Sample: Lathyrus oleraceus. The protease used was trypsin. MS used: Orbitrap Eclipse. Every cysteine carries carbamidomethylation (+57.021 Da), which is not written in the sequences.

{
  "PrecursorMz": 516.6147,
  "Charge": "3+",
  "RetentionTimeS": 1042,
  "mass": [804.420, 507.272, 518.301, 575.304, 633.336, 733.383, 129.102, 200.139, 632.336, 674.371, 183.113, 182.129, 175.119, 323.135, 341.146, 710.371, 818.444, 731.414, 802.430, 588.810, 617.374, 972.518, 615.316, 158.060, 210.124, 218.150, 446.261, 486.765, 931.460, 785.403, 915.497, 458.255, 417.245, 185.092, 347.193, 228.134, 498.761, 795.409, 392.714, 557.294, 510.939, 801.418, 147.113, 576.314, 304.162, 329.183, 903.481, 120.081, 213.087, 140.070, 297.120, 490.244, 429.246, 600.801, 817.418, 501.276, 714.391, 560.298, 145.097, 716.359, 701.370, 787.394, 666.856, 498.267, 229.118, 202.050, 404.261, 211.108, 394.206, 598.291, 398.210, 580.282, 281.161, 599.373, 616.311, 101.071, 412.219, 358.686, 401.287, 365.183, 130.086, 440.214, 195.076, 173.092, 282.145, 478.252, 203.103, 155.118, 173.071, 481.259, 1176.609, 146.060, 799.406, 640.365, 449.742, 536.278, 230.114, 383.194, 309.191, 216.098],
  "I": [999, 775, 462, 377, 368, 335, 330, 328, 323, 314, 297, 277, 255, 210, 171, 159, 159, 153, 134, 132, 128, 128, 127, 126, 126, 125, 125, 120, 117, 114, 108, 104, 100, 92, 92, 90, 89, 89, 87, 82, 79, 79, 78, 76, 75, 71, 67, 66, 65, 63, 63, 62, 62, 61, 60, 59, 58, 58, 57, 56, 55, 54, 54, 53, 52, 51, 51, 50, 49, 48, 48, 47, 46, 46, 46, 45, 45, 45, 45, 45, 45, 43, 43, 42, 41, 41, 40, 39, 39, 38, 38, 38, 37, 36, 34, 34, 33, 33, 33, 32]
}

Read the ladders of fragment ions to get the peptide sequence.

With a charge of 3+, the precursor at m/z 516.6147 amounts to 1546.822 Da as a neutral molecule.

y series, C-terminal end first, starting from the mass of water plus a proton (19.018):
y1 175.119: +156.101 = R
y3 404.261: +229.142 = maybe K + T; order not shown
y4 518.301: +114.040 = N
y5 617.374: +99.073 = V
y6 731.414: +114.040 = N
y7 818.444: +87.030 = S
y8 915.497: +97.053 = P
y9 972.518: +57.021 = G
y11 1176.609: +204.091 = maybe F + G; order not shown
Remaining mass between the last y ion and MH+: 371.22 = an unassigned stretch

The b series is read from the N-terminus and starts from a proton (1.007):
b(n) 429.246: +428.239 = an unassigned stretch
b(n) 576.314: +147.068 = F
b(n) 633.336: +57.022 = G
b(n) 817.418: +184.082 = maybe P + S; order not shown
b(n) 931.460: +114.042 = N

Given the precursor mass, the b ion at 429.246 and the y ion at 1176.609 break bonds that are 57.02 apart: G

Sequence with mass gaps: {371.22}GFGPSNVN{229.142}R.

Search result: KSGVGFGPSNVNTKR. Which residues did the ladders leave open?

Gap 371.22 -> KSGV (371.217)
Gap 229.142 -> TK (229.143)
The peptide's calculated mass is 1546.822 Da.

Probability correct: 0.99
Peak labels: immonium F (120.081); y1 (175.119); y5(2+) (309.191); y3 (404.261); b5-NH3 (412.219); b5 (429.246); y8-NH3(2+) (449.742); y8(2+) (458.255); y9-NH3(2+) (478.252); y9(2+) (486.765); y4-NH3 (501.276); precursor-NH3(3+) (510.939); y4 (518.301); y10(2+) (560.298); b6 (576.314); y11(2+) (588.810); b7-NH3 (616.311); y5 (617.374); b7 (633.336); y13(2+) (666.856); y14-H2O(2+) (701.370); y14(2+) (710.371); y6-NH3 (714.391); y6 (731.414); b9-H2O (799.406); y7-NH3 (801.418); b9 (817.418); y7 (818.444); y8 (915.497); b10 (931.460); y9 (972.518); y11 (1176.609)
Looks chimeric with: ETQVEVEAK/2 at m/z 516.76, with y1 (147.113); y2 (218.150); y3 (347.193); y4 (446.261); y5 (575.304); y6 (674.371); y7 (802.430); y8 (903.481)